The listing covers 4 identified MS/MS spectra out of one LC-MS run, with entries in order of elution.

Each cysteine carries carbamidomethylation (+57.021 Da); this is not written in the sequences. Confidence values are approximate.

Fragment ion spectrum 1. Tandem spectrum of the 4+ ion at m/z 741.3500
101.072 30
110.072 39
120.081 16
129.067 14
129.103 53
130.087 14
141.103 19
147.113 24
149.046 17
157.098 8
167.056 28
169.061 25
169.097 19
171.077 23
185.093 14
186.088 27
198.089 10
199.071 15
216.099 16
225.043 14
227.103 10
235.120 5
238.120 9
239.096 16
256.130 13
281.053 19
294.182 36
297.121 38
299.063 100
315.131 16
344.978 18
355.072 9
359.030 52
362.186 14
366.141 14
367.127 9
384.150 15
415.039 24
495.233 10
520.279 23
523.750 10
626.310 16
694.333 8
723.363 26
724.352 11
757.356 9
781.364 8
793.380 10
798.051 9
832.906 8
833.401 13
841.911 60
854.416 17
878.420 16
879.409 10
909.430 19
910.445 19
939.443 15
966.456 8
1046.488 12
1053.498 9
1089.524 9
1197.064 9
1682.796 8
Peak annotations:
- y1 +K, 147.113
- y2 +F, 294.182
- y4 +PE, 520.279
- y6 +SS, 694.333
- y8 +SQ, 909.430
- y9 +H, 1046.488
- y9^2+, 523.750
- y15^2+, 793.380
- y16 +P, 1682.796
- y16^2+, 841.911
- y17^2+ +H, 910.445
- y20^2+ +GTQ, 1053.498
- y23^3+ +SQA, 798.051
- b3 +EGQ, 315.131
- y1-H2O, 129.103
- y1-NH3, 130.087
- y16-H2O^2+, 832.906
- y16-NH3^2+, 833.401
- b2-H2O, 169.061
- b3-H2O, 297.121
- b4-H2O, 384.150
- int. SPA-H2O, 238.120
- int. SPA, 256.130
- imm. Q, 101.072
- imm. H, 110.072
- imm. F, 120.081
Candidates, best first: {"EGQSPASQAGTQHPPAQATAHSQSSPEFK isolated at M+1": "85%"}
Matched intensity: 44%
Cleavages seen: 12 of 28
Protein match: Ras and Rab interactor 3 (RIN3, Q8TB24)

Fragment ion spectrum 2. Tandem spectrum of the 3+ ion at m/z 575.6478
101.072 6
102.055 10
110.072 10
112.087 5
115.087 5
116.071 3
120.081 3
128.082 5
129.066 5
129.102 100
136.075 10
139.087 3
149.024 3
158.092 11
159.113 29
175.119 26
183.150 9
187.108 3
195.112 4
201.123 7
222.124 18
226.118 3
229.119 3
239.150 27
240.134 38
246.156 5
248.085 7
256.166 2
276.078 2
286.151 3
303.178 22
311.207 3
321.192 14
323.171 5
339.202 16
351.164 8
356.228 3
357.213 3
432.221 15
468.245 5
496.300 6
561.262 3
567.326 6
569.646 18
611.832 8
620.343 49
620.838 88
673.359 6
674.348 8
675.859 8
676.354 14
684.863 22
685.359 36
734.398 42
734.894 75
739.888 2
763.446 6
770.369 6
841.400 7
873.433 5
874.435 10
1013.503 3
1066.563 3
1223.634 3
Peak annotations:
- y1 +R, 175.119
- y2 +A, 246.156
- y3 +G, 303.178
- y4 +E, 432.221
- y5 +Q[Deamidated], 561.262
- y6 +L, 674.348
- y8 +AE, 874.435
- y11^2+ +PLR, 620.838
- y12^2+ +E, 685.359
- y13^2+ +V, 734.894
- b3 +QKV, 356.228
- y1-NH3, 158.092
- y3-NH3, 286.151
- y9-NH3, 1013.503
- y11-NH3, 1223.634
- y11-H2O^2+, 611.832
- y12-H2O^2+, 676.354
- b2-H2O, 239.150
- b2-NH3, 240.134
- b3-NH3, 339.202
- b4-NH3, 468.245
- a1, 101.072
- precursor-H2O^3+, 569.646
- int. GA, 129.066
- int. VE-CO, 201.123
- int. VE, 229.119
- int. KVE, 357.213
- int. PLRAE, 567.326
- imm. E, 102.055
- imm. R-NH3, 112.087
Candidates, best first: {"QKVEPLRAELQ[Deamidated]EGAR": "99%"}
Matched intensity: 54%
Cleavages seen: 10 of 14
Protein match: Apolipoprotein A-I (APOA1, P02647)

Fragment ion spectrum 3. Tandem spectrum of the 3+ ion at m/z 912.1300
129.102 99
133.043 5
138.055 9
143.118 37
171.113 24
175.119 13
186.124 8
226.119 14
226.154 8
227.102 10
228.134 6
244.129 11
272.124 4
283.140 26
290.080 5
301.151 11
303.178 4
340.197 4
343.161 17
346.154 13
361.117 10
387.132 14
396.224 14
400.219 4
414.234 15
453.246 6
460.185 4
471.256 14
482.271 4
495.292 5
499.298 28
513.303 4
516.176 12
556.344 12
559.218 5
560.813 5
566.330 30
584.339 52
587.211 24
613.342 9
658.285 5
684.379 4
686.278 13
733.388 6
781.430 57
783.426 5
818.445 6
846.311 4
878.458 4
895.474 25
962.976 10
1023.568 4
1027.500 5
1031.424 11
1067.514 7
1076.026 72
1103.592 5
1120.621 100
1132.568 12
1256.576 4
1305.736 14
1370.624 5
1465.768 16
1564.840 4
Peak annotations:
- y1 +R, 175.119
- y2 +Q, 303.178
- y4 +PV, 499.298
- y5 +N, 613.342
- y6 +A, 684.379
- y7 +P, 781.430
- y8 +N, 895.474
- y9 +K, 1023.568
- y10 +P, 1120.621
- y10^2+, 560.813
- y12 +GK, 1305.736
- y13 +C, 1465.768
- y13^2+, 733.388
- y14 +V, 1564.840
- y15^2+ +A, 818.445
- y17^2+ +CE, 962.976
- y18^2+ +E, 1027.500
- y19^2+ +P, 1076.026
- y20^2+ +L, 1132.568
- b2 +AV, 171.113
- b3 +G, 228.134
- b4 +D, 343.161
- b5 +K, 471.256
- b6 +L, 584.339
- y4-NH3, 482.271
- y10-NH3, 1103.592
- y19-NH3^2+, 1067.514
- b5-H2O, 453.246
- b6-H2O, 566.330
- a2, 143.118
- a6, 556.344
- int. GK, 186.124
- int. KP, 226.154
- int. PE, 227.102
- int. DK, 244.129
- int. VGD, 272.124
- int. NPA, 283.140
- int. EC, 290.080
- int. GDK, 301.151
- int. PKN, 340.197
- int. CGK, 346.154
- int. CEA, 361.117
- int. PEC, 387.132
- int. VGDK, 400.219
- int. GDKL, 414.234
- int. CEAV, 460.185
- int. PECE, 516.176
- int. PECEA, 587.211
- int. PECEAV, 686.278
- imm. C(cam), 133.043
Candidates, best first: {"AVGDKLPECEAVCGKPKNPANPVQR": "99%"}
Matched intensity: 81%
Cleavages seen: 20 of 24

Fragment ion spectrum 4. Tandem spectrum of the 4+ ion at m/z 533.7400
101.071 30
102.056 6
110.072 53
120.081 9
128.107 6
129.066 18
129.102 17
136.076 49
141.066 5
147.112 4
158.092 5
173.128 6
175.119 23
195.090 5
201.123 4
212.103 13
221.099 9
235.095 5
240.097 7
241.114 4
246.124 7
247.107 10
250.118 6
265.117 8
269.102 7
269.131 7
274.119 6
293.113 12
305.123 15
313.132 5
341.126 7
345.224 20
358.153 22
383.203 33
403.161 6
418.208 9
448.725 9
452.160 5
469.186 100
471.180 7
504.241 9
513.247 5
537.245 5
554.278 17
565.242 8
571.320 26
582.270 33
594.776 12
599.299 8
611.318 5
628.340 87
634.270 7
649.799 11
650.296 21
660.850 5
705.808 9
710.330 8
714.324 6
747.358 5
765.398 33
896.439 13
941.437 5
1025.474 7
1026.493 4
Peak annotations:
- y1 +R, 175.119
- y3 +GL, 345.224
- y5 +PE, 571.320
- y6 +G, 628.340
- y7 +H, 765.398
- y7^2+, 383.203
- y8 +M, 896.439
- y8^2+, 448.725
- y9 +E, 1025.474
- y9^2+, 513.247
- y10^2+ +Y, 594.776
- y1-NH3, 158.092
- y6-NH3, 611.318
- y9-H2O^2+, 504.241
- y11-H2O^2+, 649.799
- y11-NH3^2+, 650.296
- y12-NH3^2+, 714.324
- int. YE-CO, 265.117
- int. YE, 293.113
- imm. Q, 101.071
- imm. E, 102.056
- imm. H, 110.072
- imm. Y, 136.076
Candidates, best first: {"[Acetyl]-M[Oxidation]CPQLQQYEMHGPEGLR": "99%"}
Matched intensity: 52%
Cleavages seen: 8 of 16
Protein match: Alpha-2-macroglobulin (A2M, P01023)

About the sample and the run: Species sampled: Homo sapiens. Experimental condition: material: PBMC culture supernatant; treatment: inflammatory stimulation plus dexamethasone; method: Q Exactive LC-MS/MS. The peptides result from digestion with trypsin. Ions fragmented via HCD.